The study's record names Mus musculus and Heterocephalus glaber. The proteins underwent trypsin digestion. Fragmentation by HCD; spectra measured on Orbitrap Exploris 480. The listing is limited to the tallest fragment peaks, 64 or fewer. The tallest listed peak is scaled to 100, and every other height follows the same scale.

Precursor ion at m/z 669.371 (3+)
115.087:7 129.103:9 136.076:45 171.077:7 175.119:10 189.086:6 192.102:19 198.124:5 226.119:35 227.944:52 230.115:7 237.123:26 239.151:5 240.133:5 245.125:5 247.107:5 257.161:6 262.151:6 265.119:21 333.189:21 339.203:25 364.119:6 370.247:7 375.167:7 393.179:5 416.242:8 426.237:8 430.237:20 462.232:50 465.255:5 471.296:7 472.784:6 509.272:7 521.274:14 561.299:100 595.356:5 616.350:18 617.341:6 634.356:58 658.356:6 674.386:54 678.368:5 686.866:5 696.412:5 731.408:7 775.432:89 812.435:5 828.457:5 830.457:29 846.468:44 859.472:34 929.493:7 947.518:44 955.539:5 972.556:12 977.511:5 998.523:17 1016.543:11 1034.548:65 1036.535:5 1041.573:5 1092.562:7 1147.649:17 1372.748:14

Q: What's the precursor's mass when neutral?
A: 2005.091 Da. Working: subtract the proton mass 1.00728 from the m/z, then multiply by 3.

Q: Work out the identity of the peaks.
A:
- 175.119: y1 +R
- 262.151: y2 +S
- 333.189: y3 +A
- 462.232: y4 +E
- 561.299: y5 +V
- 674.386: y6 +L
- 775.432: y7 +T
- 846.468: y8 +A
- 947.518: y9 +T
- 1034.548: y10 +S
- 1147.649: y11 +I
- 1372.748: y13 +PQ
- 265.119: b2 +YT
- 393.179: b3 +Q
- 521.274: b4 +K
- 634.356: b5 +I
- 731.408: b6 +P
- 859.472: b7 +Q
- 430.237: b7^2+
- 972.556: b8 +I
- 245.125: y2-17
- 828.457: y8-18
- 465.255: y9-18^2+
- 1016.543: y10-18
- 509.272: y10-17^2+
- 678.368: y13-17^2+
- 247.107: b2-18
- 375.167: b3-18
- 616.350: b5-18
- 955.539: b8-17
- 1041.573: b9-18
- 658.356: b12-17^2+
- 237.123: a2
- 171.077: int(ST-18)
- 189.086: int(ST)
- 198.124: int(PQ-28)
- 226.119: int(PQ)
- 230.115: int(TQ)
- 257.161: int(QK)
- 339.203: int(IPQ)
- 370.247: int(QKI)
- 426.237: int(PQIS)
- 471.296: int(TQKI)
- 136.076: immonium Y

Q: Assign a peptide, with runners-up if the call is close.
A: YTQKIPQISTATLVEASR [firm, 99%]

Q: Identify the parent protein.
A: Albumin (Alb, A0AAX6NVW4, Heterocephalus glaber), residues 449 to 466 (shared; other genes: 1).

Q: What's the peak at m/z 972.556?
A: The m/z 972.556 peak is b8, meaning the first 8 residues (YTQKIPQI), charge 1+.

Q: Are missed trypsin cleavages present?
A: 1 missed: after K4.